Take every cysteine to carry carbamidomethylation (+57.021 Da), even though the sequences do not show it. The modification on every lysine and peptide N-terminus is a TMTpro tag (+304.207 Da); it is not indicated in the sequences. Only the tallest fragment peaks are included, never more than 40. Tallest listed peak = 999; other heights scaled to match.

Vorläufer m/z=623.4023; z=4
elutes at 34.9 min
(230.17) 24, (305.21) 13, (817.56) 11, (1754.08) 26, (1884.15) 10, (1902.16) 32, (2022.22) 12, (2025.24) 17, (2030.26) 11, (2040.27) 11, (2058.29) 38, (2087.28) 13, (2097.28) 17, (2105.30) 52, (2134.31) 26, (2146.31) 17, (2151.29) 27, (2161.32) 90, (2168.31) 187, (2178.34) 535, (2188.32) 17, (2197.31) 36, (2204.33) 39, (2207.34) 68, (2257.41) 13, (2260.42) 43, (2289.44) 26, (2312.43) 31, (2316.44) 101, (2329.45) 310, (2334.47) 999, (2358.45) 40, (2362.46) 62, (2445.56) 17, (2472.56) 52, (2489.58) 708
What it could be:
1. KTSTSQKPLRK [probable, 90%]
Modified residues: only the fixed ones; Elemental formula: C86[13C]28H200N22[15N]8O29; Calculated mass: 2489.5800 Da; Precursor error: +0.1 ppm; Backbone bonds with an ion: 4 of 10; From protein: Microtubule-associated protein 6 (Map6, Q63560); Organism: Rattus norvegicus; Measured neutral mass: 2489.580 Da
Peak annotations:
y4	817.56
y10	1754.08
b9	1884.15
b10 +R	2040.27
whole tag	305.21

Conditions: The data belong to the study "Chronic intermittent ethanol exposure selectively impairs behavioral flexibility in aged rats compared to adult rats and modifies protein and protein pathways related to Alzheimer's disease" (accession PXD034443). The sample comes from Rattus norvegicus. The sample: material: hippocampus; time: young adult (8 weeks old at start); tmt mix: ethanol gavage and water gavage rats; fraction: 3. Digestion: trypsin. MS used: Q Exactive HF.